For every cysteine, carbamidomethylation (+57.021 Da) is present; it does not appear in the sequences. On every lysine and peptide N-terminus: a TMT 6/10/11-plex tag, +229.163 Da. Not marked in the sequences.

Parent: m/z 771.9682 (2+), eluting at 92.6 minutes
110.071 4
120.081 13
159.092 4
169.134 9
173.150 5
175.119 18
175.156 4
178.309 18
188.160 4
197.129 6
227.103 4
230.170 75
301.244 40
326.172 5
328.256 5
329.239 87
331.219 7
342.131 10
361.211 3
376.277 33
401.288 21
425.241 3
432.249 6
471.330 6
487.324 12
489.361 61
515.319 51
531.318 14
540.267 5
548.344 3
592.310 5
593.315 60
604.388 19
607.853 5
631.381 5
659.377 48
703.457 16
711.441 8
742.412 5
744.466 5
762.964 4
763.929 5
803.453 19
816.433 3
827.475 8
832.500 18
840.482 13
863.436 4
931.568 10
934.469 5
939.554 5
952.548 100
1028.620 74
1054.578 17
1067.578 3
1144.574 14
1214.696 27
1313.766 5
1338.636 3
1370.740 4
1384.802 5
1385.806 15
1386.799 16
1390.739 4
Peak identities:
m/z 376.277: y(1)+
m/z 489.361: y(2)+
m/z 604.388: y(3)+
m/z 703.457: y(4)+
m/z 832.500: y(5)+
m/z 931.568: y(6)+
m/z 1028.620: y(7)+
m/z 1214.696: y(8)+
m/z 607.853: y(8)++
m/z 329.239: b(1)+
m/z 515.319: b(2)+
m/z 711.441: b(4)+
m/z 840.482: b(5)+
m/z 939.554: b(6)+
m/z 1054.578: b(7)+
m/z 301.244: a(1)+
m/z 487.324: a(2)+
m/z 762.964: precursor-H2O++
m/z 169.134: internal PV-CO
m/z 197.129: internal PV
m/z 326.172: internal PVE
m/z 425.241: internal PVEV
m/z 540.267: internal PVEVD
m/z 159.092: imm(W)
m/z 230.170: cleaved tag
Candidate peptides: {"VWPVEVDLK": 0.99}
Modified residues: only the fixed ones; Chemical formula: C68[13C]8H121N13[15N]2O18; Monoisotopic mass: 1541.9223 Da; Error: -0.3 ppm; Bond coverage: 8 of 8; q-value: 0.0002; Order not shown by the fragments: none

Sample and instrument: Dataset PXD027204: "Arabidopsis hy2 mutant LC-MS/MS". Sample: Arabidopsis thaliana. Protein cleavage by trypsin. Spectra from Orbitrap Fusion Lumos, fragmentation method HCD.